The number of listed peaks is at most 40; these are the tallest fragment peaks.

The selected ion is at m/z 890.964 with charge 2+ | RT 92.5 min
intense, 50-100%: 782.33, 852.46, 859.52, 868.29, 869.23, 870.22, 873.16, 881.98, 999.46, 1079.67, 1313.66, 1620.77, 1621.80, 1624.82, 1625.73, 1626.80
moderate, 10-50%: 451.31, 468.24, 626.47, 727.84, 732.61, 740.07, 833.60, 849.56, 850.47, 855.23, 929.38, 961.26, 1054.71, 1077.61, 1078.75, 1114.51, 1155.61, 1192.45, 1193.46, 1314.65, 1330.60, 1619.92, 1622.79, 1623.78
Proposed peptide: (tmtpro)-YGTGVFGQSEYLR [99%]
Modifications: a TMTpro tag on the N-terminus
Calculated mass: 1779.9116 Da
Share of listed intensity explained: 37%
Neutral mass: 1779.913 Da
Stretches of unproven order: G2-T3, G4-V5, G7-Q8, S9-E10, Y11-R13
Interpreted peaks: y3 451.31, b1 468.24, b3 626.47, b5 782.33, y7 852.46, parent-H2O++ 881.98, b6 929.38, y8 999.46, b8 1114.51, y10 1155.61, y12 1313.66, y12 isotope 1314.65, b10 1330.60

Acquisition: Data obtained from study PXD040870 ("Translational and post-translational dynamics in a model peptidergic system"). Sample organism: Rattus norvegicus. Digested with trypsin. Acquired on Orbitrap Fusion Lumos with CID. Low-resolution MS/MS; allow 0.5 m/z on fragment masses.